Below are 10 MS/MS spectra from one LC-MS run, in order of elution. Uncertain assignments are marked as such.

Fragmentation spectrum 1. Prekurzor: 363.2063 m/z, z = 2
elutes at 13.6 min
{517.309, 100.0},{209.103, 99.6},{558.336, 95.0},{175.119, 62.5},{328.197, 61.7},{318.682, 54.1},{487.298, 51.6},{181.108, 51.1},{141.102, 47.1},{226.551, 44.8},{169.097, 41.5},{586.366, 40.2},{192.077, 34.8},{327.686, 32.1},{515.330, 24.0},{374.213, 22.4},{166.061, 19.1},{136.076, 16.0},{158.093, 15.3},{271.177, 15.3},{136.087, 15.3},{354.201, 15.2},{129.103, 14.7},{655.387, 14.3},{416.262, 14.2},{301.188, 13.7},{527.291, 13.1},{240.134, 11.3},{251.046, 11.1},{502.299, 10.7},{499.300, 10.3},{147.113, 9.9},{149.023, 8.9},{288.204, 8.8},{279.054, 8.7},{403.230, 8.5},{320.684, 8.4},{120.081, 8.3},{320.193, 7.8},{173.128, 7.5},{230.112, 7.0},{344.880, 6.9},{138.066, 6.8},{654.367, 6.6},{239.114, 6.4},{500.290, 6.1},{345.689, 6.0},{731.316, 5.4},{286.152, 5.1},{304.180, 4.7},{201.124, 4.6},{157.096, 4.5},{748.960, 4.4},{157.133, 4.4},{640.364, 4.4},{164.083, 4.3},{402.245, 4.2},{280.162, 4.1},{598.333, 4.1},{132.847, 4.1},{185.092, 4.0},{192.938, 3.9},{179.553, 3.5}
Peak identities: none made
Best candidate: none found

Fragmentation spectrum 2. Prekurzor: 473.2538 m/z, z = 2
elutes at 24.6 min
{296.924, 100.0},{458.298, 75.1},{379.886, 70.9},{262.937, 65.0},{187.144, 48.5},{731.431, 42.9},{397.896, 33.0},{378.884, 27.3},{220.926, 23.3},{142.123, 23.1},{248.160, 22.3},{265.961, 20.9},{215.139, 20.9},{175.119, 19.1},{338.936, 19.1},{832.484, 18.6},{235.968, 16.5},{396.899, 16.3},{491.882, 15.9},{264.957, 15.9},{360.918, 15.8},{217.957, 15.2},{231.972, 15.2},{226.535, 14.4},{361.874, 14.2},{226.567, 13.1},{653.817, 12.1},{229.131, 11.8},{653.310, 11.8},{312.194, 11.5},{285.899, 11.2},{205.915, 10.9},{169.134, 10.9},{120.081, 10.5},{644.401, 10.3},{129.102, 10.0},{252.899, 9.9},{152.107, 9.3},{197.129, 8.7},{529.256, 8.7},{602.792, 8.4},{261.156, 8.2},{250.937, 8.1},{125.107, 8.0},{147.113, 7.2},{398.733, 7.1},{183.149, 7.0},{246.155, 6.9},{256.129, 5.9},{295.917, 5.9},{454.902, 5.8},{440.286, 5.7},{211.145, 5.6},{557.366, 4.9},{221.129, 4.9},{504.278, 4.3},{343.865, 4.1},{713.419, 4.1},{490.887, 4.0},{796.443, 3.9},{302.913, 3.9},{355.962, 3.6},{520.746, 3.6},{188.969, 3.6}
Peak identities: none made
Best candidate: unknown

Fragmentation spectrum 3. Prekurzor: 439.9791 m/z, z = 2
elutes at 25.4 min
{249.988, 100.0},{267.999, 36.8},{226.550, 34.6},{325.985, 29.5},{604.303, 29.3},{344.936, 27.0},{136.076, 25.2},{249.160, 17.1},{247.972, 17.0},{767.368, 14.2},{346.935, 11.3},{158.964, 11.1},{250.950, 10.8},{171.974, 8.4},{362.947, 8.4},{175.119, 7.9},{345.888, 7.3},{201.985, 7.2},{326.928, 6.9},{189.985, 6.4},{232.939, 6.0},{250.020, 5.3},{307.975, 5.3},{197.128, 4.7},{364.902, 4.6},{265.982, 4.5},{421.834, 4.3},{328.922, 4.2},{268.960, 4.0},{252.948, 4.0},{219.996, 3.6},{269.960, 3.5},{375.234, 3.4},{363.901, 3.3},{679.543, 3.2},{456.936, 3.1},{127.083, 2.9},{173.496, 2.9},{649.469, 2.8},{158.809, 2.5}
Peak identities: none made
Best candidate: no peptide assigned

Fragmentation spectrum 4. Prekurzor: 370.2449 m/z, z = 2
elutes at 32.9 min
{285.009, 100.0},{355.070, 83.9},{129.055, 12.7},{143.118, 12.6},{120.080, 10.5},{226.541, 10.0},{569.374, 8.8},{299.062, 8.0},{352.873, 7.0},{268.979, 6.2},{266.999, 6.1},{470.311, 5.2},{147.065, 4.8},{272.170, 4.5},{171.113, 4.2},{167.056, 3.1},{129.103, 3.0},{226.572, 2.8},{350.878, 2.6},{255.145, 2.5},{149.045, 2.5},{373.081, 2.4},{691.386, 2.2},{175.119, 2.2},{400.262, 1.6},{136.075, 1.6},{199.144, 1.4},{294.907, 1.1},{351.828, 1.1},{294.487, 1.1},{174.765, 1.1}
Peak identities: 175.119 -> y(1) +R, 272.170 -> y(2) +P, 470.311 -> y(4) +VV, 569.374 -> y(5) +V, 171.113 -> b(2) +GI, 255.145 -> y(2)-NH3, 143.118 -> a(2)
Best candidate: GIVVVPR
ID confidence: 0.60
Competing matches: none

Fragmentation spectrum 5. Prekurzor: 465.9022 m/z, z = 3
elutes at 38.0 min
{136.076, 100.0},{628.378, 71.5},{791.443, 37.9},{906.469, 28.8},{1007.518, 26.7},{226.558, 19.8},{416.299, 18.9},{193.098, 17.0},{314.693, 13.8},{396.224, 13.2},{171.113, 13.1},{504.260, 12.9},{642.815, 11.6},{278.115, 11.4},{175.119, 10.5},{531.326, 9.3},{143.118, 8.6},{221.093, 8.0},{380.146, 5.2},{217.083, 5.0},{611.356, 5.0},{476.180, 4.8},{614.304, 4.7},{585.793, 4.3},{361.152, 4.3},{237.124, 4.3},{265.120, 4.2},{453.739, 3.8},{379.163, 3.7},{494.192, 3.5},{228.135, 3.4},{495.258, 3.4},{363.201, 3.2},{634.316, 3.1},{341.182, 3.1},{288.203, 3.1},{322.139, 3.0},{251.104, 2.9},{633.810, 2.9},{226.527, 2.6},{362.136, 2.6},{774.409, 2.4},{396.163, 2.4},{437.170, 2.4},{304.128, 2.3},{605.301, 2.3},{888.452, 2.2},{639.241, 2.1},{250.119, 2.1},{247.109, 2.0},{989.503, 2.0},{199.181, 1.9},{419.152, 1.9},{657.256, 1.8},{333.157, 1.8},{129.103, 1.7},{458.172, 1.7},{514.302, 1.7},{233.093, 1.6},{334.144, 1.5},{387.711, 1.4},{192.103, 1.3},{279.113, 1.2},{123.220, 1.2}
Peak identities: none made
Best candidate: unassigned
Part of the spectrum fits: LGGYTDYPDKLR, 3+, precursor 466.57. Ions: 171.113 -> b(2), 175.119 -> y(1), 228.135 -> b(3), 288.203 -> y(2), 416.299 -> y(3), 531.326 -> y(4), 628.378 -> y(5), 791.443 -> y(6), 906.469 -> y(7), 1007.518 -> y(8)

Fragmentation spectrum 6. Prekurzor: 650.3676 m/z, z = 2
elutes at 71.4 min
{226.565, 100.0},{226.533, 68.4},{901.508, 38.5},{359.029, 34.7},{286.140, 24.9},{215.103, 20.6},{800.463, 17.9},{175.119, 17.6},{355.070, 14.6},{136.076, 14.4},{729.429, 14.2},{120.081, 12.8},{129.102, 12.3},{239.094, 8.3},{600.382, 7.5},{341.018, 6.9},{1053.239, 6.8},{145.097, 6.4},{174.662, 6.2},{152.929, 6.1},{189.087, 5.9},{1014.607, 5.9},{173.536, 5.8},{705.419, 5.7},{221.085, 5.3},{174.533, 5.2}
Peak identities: none made
Best candidate: unassigned

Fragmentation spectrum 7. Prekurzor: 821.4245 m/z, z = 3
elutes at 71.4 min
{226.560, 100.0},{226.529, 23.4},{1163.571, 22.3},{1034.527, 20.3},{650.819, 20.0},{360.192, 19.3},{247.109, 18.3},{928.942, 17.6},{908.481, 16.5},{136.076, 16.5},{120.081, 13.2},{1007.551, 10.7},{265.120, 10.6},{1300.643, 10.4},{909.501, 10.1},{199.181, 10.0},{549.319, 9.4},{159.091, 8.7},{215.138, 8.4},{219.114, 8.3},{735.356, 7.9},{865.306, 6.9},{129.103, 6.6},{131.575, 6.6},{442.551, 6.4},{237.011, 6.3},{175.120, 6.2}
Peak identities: none made
Best candidate: no peptide assigned

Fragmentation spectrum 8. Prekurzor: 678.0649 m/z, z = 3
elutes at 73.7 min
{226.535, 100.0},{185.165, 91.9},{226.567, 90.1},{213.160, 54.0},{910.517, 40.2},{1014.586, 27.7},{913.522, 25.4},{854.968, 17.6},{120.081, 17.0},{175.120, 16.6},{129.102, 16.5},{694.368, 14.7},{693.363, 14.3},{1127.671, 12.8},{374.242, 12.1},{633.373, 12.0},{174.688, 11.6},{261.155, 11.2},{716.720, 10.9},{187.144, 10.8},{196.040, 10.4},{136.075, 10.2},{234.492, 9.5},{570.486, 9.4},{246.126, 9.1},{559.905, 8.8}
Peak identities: none made
Best candidate: no peptide assigned

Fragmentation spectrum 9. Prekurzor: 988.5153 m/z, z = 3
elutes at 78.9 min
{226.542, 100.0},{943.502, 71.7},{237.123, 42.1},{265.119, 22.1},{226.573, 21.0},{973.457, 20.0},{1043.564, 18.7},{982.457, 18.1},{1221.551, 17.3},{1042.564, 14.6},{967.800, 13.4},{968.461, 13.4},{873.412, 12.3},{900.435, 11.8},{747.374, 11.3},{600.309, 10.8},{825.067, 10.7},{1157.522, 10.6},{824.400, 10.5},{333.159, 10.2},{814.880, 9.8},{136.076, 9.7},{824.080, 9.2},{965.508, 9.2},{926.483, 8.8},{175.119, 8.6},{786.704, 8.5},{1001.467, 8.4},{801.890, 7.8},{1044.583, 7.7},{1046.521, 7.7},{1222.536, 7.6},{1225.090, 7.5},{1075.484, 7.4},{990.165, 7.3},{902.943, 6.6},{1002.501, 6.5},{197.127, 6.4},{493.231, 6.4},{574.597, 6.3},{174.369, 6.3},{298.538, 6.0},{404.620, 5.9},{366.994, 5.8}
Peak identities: 175.119 -> y(1) +R, 600.309 -> y(5), 747.374 -> y(6) +F, 943.502 -> y(8) +PV, 1042.564 -> y(9) +V, 333.159 -> b(3) +FGQ, 965.508 -> b(8), 926.483 -> y(8)-NH3, 1044.583 -> b(9)-H2O, 902.943 -> b(17)-H2O²⁺, 1002.501 -> b(19)-NH3²⁺, 136.076 -> imm(Y), 1043.564 -> y(9)+i
Best candidate: FGQIYLSRPTVTEADGSVVPVFPQEAR
ID confidence: 0.90
Competing matches: none
Formula: C134H207N35O41; Order taken from the database: F1-Q3, I4-R8, P9-V18, P20-V21, P23-A26

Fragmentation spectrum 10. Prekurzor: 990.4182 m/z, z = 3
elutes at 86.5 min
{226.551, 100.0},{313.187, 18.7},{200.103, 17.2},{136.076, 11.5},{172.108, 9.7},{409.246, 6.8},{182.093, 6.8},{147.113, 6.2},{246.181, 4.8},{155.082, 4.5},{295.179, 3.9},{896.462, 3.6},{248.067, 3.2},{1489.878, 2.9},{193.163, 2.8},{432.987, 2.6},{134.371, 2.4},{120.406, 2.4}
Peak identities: none made
Best candidate: unidentified

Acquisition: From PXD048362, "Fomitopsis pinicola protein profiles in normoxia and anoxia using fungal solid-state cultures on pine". The sample was sourced from Fomitopsis pinicola. Proteins run briefly into SDS-PAGE, excised as a single band, trypsin digested; peptides analysed by LC-MS/MS on an Orbitrap (Q-Exactive HF / Exploris 480). Protease: trypsin. Run on Orbitrap Exploris 480.